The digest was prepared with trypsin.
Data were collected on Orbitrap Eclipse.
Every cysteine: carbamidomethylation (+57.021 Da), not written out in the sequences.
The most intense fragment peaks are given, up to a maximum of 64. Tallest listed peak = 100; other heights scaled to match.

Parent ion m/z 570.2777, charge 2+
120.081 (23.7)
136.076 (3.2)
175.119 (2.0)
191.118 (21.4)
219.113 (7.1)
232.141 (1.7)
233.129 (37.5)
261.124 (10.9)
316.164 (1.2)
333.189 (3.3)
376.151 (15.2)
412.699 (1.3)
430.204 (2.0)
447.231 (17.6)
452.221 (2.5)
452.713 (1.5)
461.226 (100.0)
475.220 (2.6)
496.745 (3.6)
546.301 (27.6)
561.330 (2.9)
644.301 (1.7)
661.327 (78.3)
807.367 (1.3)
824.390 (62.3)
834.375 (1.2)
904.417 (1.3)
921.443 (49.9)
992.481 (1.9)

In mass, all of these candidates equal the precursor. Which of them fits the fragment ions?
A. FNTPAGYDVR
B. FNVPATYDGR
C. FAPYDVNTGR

Result: C, FAPYDVNTGR.

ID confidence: 99%
Identified fragments:
* 120.08 = imm(F)
* 136.08 = imm(Y)
* 175.12 = y1
* 191.12 = a2
* 219.11 = b2
* 232.14 = y2
* 233.13 = int. PY-CO
* 261.12 = int. PY
* 316.16 = b3
* 333.19 = y3
* 376.15 = int. PYD
* 412.70 = y7 2+
* 430.20 = y4-NH3
* 447.23 = y4
* 452.22 = y8-H2O 2+
* 452.71 = y8-NH3 2+
* 461.23 = y8 2+
* 475.22 = int. PYDV
* 496.75 = y9 2+
* 546.30 = y5
* 644.30 = y6-NH3
* 661.33 = y6
* 807.37 = b7
* 824.39 = y7
* 904.42 = y8-NH3
* 921.44 = y8
* 992.48 = y9